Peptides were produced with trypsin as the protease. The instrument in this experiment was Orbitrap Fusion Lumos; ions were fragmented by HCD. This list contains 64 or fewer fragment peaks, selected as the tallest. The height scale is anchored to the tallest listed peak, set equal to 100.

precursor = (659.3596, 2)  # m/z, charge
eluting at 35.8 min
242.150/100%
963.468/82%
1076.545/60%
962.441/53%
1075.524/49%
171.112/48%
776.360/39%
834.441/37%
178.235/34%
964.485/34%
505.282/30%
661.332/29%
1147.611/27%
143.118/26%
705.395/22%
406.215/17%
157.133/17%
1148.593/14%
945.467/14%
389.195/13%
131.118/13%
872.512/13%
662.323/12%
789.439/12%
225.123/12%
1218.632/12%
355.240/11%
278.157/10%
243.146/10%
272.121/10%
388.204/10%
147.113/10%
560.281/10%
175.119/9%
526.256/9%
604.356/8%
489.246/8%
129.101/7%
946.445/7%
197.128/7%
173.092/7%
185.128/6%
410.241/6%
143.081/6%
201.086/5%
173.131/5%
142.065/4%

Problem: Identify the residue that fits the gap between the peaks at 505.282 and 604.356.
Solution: Gap of 99.074 observed, consistent with residue mass 99.068 for valine (V).

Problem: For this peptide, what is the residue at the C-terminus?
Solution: K (lysine).

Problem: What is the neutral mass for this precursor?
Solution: The neutral mass is 1316.705 Da, from (m/z − 1.00728) × 2.

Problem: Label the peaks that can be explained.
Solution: y1 +K at 147.11; y2 +M at 278.16; y3 +Q at 406.22; y4 +V at 505.28; y5 +V at 604.36; y6 +T at 705.40; y7 +E at 834.44; y8 +E at 963.47; y9 +L at 1076.55; y10 +A at 1147.61; y11 +A at 1218.63; b2 +VA at 171.11; b3 +A at 242.15; b4 +L at 355.24; y1-H2O at 129.10; y3-H2O at 388.20; y8-H2O at 945.47; y8-NH3 at 946.45; a2 at 143.12; internal AA at 143.08; internal AL-CO at 157.13; internal AL at 185.13

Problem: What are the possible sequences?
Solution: {"VAALEETVVQMK": "firm"}

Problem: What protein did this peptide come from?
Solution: Uncharacterized protein (I4F81_006752, A0ACC3C1Z3, Pyropia yezoensis), residues 34 to 45.